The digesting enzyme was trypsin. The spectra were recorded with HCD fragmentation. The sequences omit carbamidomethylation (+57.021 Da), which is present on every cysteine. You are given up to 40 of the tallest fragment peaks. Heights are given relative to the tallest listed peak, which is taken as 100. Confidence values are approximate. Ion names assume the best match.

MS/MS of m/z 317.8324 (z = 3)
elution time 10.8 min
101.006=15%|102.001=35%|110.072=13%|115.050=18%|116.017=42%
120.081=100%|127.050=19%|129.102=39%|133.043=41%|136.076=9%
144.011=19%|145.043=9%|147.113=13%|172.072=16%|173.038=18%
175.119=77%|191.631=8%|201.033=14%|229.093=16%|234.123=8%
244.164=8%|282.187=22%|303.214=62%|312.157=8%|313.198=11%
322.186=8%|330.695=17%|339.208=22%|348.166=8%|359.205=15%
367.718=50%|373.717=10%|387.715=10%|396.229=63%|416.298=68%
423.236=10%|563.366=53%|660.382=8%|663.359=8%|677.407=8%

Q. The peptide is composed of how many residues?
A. Length: 8 residues.

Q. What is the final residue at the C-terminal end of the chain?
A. Arginine, R.

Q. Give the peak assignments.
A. 115.050 int(GG); 120.081 immonium F; 133.043 a1; 172.072 int(GN); 175.119 y1; 229.093 int(GGN); 282.187 y4^2; 303.214 y2; 312.157 parent-17^3; 330.695 y5-17^2; 339.208 y5^2; 359.205 y6-17^2; 367.718 y6^2; 387.715 y7-17^2; 396.229 y7^2; 416.298 y3; 563.366 y4; 660.382 y5-17; 677.407 y5

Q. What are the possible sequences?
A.
  CGGNFLKR [99%]

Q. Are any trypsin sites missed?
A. missed=1; after K7.

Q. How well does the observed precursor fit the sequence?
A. Referenced to the computed m/z of 317.8325, the error is -0.3 ppm.

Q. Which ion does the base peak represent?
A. The ion at m/z 120.081 is immonium F, corresponding to the immonium ion of phenylalanine.

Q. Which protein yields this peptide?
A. Carboxypeptidase Z (CPZ, Q66K79), residues 433 to 440.